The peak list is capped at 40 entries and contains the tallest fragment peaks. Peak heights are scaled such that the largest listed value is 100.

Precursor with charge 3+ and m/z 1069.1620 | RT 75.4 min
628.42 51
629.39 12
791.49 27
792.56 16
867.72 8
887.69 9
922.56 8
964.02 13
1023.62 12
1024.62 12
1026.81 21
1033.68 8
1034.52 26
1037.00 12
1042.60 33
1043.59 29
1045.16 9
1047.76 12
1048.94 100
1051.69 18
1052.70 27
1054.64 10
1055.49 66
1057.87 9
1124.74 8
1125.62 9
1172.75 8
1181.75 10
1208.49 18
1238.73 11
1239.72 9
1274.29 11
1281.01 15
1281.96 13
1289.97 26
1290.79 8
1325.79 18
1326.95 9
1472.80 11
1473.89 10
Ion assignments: 628.42: y6; 629.39: y6 M+1; 791.49: y7; 792.56: y7 M+1; 867.72: b14^2; 922.56: y8; 1023.62: y9; 1042.60: b8-17; 1124.74: y10; 1172.75: b9; 1181.75: y11; 1208.49: b21^2 or y22-18^2; 1238.73: y12; 1239.72: y12 M+1; 1289.97: b22^2; 1325.79: y13; 1326.95: y13 M+1; 1472.80: y14; 1473.89: y14 M+1
Call: C[Carbamidomethyl]DIDIRK[Carbamyl]DLYANNVM[Oxidation]SGGTTMYPGIADR - 20% / [Carbamyl]-C[Carbamidomethyl]DIDIRKDLYANNVM[Oxidation]SGGTTMYPGIADR - 15%
The site of the modification is ambiguous.

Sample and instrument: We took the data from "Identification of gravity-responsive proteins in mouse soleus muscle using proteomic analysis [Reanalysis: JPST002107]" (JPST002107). This one is from Mus musculus. Enzyme: trypsin. Instrument = LTQ Orbitrap Elite. Fragment m/z values are accurate only to about 0.5.